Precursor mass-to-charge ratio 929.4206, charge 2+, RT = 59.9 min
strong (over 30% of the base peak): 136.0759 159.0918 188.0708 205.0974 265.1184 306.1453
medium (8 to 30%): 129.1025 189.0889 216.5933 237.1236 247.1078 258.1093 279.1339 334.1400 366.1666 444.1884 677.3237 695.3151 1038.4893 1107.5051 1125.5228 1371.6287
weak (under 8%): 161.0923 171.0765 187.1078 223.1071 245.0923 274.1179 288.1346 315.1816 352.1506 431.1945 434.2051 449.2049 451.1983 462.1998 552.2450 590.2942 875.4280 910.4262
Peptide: STSWKSPTYSYTYTW
Conf.: almost certain, 99%
Modifications: none | Molecular formula: C88H116N18O27 | Error: +0.5 ppm | Backbone bonds with an ion: 10 of 14 | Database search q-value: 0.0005 | Protein: Fibroin heavy chain-like (HERILL_LOCUS12828, A0A7R8V2A5) | Measured neutral mass: 1856.827 Da | Residues the ladder does not order: S1-T2, S3-W4, P7-T8, Y11-T12
Peak annotations:
m/z 136.08: immonium Y
m/z 159.09: immonium W
m/z 161.09: a2
m/z 171.08: b2-H2O
m/z 189.09: b2
m/z 205.10: y1
m/z 237.12: int. TY-CO
m/z 247.11: int. TY-H2O
m/z 258.11: b3-H2O
m/z 265.12: int. TY
m/z 274.12: int. SW
m/z 288.13: y2-H2O
m/z 306.15: y2
m/z 315.18: int. WK
m/z 334.14: int. TYS-H2O
m/z 352.15: int. TYS
m/z 366.17: int. TYT
m/z 434.21: a4
m/z 444.19: b4-H2O
m/z 449.20: int. SPTY
m/z 451.20: y3-H2O
m/z 462.20: b4
m/z 552.25: y4-H2O
m/z 590.29: b5
m/z 677.32: b6
m/z 695.32: b12(2+)
m/z 875.43: b8
m/z 1038.49: b9
m/z 1107.51: b10-H2O
m/z 1125.52: b10
m/z 1371.63: b12-H2O

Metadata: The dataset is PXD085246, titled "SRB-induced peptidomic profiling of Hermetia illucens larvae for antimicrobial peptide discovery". Species: Hermetia illucens. Protease treatment was omitted before the peptides were measured. Setup: Q Exactive HF-X, HCD.